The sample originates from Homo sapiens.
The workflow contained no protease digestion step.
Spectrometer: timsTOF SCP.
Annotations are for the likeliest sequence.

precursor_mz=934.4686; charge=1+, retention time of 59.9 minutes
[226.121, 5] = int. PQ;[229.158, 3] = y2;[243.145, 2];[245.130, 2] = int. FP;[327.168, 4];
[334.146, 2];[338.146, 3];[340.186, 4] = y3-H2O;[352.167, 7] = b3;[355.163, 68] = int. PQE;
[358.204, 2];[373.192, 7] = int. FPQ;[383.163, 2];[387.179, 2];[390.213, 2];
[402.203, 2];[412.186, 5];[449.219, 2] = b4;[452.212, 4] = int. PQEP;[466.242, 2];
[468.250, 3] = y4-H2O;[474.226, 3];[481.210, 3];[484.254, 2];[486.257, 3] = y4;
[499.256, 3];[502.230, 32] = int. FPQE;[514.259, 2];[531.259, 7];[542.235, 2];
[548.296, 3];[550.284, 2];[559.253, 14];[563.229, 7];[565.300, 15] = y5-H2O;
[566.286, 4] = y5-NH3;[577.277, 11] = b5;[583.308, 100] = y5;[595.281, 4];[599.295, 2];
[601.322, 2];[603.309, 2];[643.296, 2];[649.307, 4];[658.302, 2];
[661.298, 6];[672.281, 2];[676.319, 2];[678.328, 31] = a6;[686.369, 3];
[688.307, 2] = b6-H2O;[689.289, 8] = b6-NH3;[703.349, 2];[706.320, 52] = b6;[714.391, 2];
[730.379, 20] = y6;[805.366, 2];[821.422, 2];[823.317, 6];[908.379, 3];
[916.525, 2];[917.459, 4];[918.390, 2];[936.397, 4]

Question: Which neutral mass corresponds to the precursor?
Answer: 933.461 Da [(m/z − 1.00728) × 1].

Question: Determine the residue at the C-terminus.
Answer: L/I, that is, leucine or isoleucine.

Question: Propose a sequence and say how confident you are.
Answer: GFFPQEPL, near certain

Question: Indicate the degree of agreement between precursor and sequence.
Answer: The calculated value is m/z 934.4669, and the resulting error is +1.8 ppm.